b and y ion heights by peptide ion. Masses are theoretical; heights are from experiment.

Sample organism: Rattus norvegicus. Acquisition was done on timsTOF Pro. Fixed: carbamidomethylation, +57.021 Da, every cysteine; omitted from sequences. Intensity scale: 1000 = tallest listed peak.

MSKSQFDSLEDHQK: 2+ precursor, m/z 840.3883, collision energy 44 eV
527.257: 387 <y4+>
562.265: 269 <b5+>
656.300: 796 <y5+>
769.384: 602 <y6+>
824.361: 634 <b7+>
856.416: 936 <y7+>
971.443: 656 <y8+>
1118.511: 1000 <y9+>
1153.519: 97 <b10+>
1246.570: 441 <y10+>
1333.602: 344 <y11+>

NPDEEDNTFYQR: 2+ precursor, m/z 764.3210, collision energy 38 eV
303.178: 311 <y2+>
327.130: 615 <b3+>
456.173: 385 <b4+>
466.241: 428 <y3+>
585.215: 491 <b5+>
613.309: 342 <y4+>
700.242: 516 <b6+>
714.357: 329 <y5+>
814.285: 422 <b7+>
828.400: 1000 <y6+>
915.333: 242 <b8+>
943.427: 373 <y7+>
1072.469: 280 <y8+>
1201.512: 366 <y9+>
1225.464: 385 <b10+>
1316.539: 428 <y10+>

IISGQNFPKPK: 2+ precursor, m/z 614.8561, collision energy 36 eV
244.166: 442 <y2+>
372.261: 673 <y3+>
469.313: 644 <y4+>
616.382: 452 <y5+>
730.425: 96 <y6+>
760.399: 1000 <b7+>
915.505: 500 <y8+>
1002.537: 625 <y9+>
1115.621: 87 <y10+>

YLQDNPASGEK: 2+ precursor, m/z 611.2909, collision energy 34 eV
276.155: 406 <y2+>
277.155: 847 <b2+>
333.177: 757 <y3+>
405.213: 351 <b3+>
420.209: 838 <y4+>
491.246: 685 <y5+>
520.240: 658 <b4+>
588.299: 252 <y6+>
634.283: 514 <b5+>
702.342: 1000 <y7+>
817.369: 856 <y8+>
945.427: 685 <y9+>
946.427: 541 <b9+>
1058.511: 667 <y10+>
1075.469: 90 <b10+>

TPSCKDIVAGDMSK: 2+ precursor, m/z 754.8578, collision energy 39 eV
286.140: 1000 <b3+>
365.185: 434 <y3+>
446.170: 662 <b4+>
480.212: 544 <y4+>
537.234: 772 <y5+>
608.271: 596 <y6+>
689.292: 662 <b6+>
707.339: 243 <y7+>
802.376: 625 <b7+>
820.423: 713 <y8+>
901.445: 154 <b8+>
935.450: 382 <y9+>
1063.545: 375 <y10+>
1223.576: 228 <y11+>
1310.608: 162 <y12+>
1362.603: 162 <b13+>

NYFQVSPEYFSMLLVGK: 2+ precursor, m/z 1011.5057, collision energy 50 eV
204.134: 216 <y2+>
416.287: 440 <y4+>
425.182: 984 <b3+>
529.371: 536 <y5+>
553.241: 1000 <b4+>
652.309: 536 <b5+>
739.341: 544 <b6+>
747.443: 816 <y7+>
1186.618: 888 <y10+>
1370.702: 272 <y12+>

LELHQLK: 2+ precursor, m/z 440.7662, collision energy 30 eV
243.134: 696 <b2+>
260.197: 696 <y2+>
356.218: 736 <b3+>
388.255: 480 <y3+>
493.277: 504 <b4+>
525.314: 600 <y4+>
621.336: 1000 <b5+>
638.398: 904 <y5+>
734.420: 440 <b6+>
767.441: 576 <y6+>

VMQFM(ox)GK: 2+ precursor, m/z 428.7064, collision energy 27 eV
204.134: 177 <y2+>
351.170: 432 <y3+>
498.238: 260 <y4+>
626.297: 1000 <y5+>
757.337: 328 <y6+>

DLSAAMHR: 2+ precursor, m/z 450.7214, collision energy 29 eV
229.118: 384 <b2+>
312.178: 411 <y2+>
443.218: 339 <y3+>
514.255: 265 <y4+>
585.293: 574 <y5+>
672.325: 1000 <y6+>
785.409: 223 <y7+>

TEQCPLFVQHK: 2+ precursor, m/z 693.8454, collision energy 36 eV
284.172: 988 <y2+>
359.156: 529 <b3+>
412.230: 977 <y3+>
511.299: 659 <y4+>
519.187: 424 <b4+>
658.367: 729 <y5+>
729.324: 1000 <b6+>
868.504: 588 <y7+>
876.392: 353 <b7+>
1028.535: 271 <y8+>
1240.578: 106 <b10+>

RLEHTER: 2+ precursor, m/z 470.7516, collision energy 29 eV
304.162: 505 <y2+>
399.235: 424 <b3+>
405.209: 677 <y3+>
536.294: 111 <b4+>
542.268: 505 <y4+>
766.384: 424 <b6+>
784.395: 1000 <y6+>